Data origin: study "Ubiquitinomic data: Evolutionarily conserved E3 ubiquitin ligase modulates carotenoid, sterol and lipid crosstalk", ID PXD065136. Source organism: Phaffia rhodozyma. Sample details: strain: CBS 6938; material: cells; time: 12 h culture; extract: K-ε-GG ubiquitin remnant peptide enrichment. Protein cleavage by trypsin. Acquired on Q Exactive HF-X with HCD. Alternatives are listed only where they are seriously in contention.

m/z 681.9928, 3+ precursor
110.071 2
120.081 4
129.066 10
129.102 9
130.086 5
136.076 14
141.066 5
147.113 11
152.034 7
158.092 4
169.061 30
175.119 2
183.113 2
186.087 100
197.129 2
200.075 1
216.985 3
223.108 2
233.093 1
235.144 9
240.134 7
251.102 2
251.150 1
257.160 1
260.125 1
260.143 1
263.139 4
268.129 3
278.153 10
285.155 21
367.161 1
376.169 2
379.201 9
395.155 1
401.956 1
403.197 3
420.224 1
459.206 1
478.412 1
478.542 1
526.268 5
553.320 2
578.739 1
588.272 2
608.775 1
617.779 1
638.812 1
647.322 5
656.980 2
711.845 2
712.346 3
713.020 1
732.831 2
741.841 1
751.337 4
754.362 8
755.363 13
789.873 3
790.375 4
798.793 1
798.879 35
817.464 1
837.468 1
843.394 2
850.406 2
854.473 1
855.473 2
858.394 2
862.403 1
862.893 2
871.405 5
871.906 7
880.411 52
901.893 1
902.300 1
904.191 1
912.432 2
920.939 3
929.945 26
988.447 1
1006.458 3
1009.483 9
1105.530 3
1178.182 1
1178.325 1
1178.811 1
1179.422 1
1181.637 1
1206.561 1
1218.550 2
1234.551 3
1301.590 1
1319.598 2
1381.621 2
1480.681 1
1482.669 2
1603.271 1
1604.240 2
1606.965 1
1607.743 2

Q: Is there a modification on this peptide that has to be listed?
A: No, none to report.

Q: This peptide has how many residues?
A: It has 18 residues.

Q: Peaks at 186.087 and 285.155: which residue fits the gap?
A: Measured gap 99.068 versus residue mass 99.068: a match to valine (V).

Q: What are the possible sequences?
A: GQVYSSEQRPGTPMFTMK, 0.99

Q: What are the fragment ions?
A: [(186.087, "b2+"), (880.411, "y15++"), (798.879, "y14++"), (169.061, "b2-NH3+"), (929.945, "y16++"), (285.155, "b3+"), (136.076, "Y immonium"), (755.363, "y13++"), (147.113, "y1+"), (278.153, "y2+"), (235.144, "internal VY-CO"), (1009.483, "y9+"), (129.102, "y1-H2O+"), (379.201, "y3+"), (754.362, "y6+"), (871.906, "y15-H2O++ M+1"), (647.322, "y11++"), (526.268, "y4+"), (871.405, "y15-H2O++"), (130.086, "y1-NH3+"), (120.081, "F immonium"), (790.375, "y14-H2O++ M+1"), (158.092, "a2+"), (263.139, "internal VY"), (789.873, "y14-H2O++"), (712.346, "y12++ M+1"), (920.939, "y16-H2O++"), (268.129, "b3-NH3+"), (711.845, "y12++"), (223.108, "internal YS-CO"), (251.102, "internal YS"), (376.169, "internal PMF"), (912.432, "y8+"), (638.812, "y11-NH3++"), (257.160, "a3+"), (260.143, "y2-H2O+"), (233.093, "internal TM")]

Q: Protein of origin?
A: Elongation factor 2 (A0A0F7SHF5), residues 744 to 761.

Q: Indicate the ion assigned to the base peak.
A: The annotation at m/z 186.087 is b2+, which stands for the first 2 residues (GQ), charge 1+.